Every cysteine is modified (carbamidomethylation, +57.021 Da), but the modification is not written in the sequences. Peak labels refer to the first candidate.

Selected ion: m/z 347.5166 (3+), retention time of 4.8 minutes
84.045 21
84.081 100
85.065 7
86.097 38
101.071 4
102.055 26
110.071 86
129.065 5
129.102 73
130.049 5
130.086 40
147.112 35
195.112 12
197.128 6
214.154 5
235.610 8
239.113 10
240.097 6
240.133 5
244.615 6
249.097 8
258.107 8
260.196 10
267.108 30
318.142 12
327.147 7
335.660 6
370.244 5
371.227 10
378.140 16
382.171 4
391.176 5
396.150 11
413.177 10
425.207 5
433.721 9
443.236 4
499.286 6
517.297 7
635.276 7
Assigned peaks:
imm. E-18: 84.045
imm. K-17: 84.081
imm. L/I: 86.097
imm. Q: 101.071
imm. E: 102.055
imm. H: 110.071
y1-18: 129.102
y1-17: 130.086
y1: 147.112
a2: 239.113
int. EQ-18: 240.097
b2-18: 249.097
int. EQ: 258.107
y2: 260.196
b2: 267.108
b5-18^2+: 318.142
b5^2+: 327.147
y3-18: 370.244
y3-17: 371.227
b3-18: 378.140
b6-18^2+: 382.171
b6^2+: 391.176
b3: 396.150
y7-18^2+: 443.236
y4-18: 499.286
y4: 517.297
b5-18: 635.276
Rank 1: HEEKEQIK
Conf.: firm
Mods: none
Molecular formula: C44H73N13O16
Bonds covered: 6 of 7
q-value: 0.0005
Neutral mass: 1039.528 Da
Residues whose order the peaks leave open: H1-E2

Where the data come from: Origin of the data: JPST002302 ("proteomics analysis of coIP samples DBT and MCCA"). Sample from Mus musculus. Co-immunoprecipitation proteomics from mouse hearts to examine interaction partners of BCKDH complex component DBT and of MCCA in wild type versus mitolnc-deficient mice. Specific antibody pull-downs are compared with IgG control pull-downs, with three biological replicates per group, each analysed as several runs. Sample details: treatment: anti-MCCA antibody pull-down. enzyme=trypsin. Data were collected with HCD fragmentation on Q Exactive.